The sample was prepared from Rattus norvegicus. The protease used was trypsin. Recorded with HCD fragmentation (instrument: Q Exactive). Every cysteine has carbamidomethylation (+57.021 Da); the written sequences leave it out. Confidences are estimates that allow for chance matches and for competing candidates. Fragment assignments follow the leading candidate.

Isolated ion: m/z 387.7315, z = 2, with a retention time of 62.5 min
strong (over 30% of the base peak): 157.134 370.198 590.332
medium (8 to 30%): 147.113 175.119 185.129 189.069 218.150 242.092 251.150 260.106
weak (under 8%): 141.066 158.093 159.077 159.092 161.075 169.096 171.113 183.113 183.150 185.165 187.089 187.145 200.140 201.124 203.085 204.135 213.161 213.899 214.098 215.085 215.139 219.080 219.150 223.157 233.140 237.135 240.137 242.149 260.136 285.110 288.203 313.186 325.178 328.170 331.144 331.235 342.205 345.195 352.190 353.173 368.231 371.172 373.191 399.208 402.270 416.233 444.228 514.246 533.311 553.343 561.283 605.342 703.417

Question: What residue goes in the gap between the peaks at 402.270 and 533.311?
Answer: Between the peaks lies a gap of 131.041, matching methionine (M), for which the residue mass is 131.040.

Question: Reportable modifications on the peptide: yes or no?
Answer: No, none to report.

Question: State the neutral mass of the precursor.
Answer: 773.448 Da, from (m/z − 1.00728) × 2.

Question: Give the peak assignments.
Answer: y1 +K (147.113) | y2 +A (218.150) | y3 +L (331.235) | y4 +A (402.270) | y5 +M (533.311) | y6 +G (590.332) | y7 +I (703.417) | b2 +AI (185.129) | b3 +G (242.149) | b4 +M (373.191) | b5 +A (444.228) | y2-H2O (200.140) | y2-NH3 (201.124) | a2 (157.134) | a4 (345.195) | a5 (416.233) | internal GM-CO (161.075) | internal IG (171.113) | internal GM (189.069) | internal MA (203.085) | internal GMA (260.106)

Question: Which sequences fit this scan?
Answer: AIGMALAK (firm)

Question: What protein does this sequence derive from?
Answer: Methylglutaconyl-CoA hydratase, mitochondrial (Auh, F1LU71), residues 203 to 210.

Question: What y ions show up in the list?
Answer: y1, y2, y3, y4, y5, y6 and y7.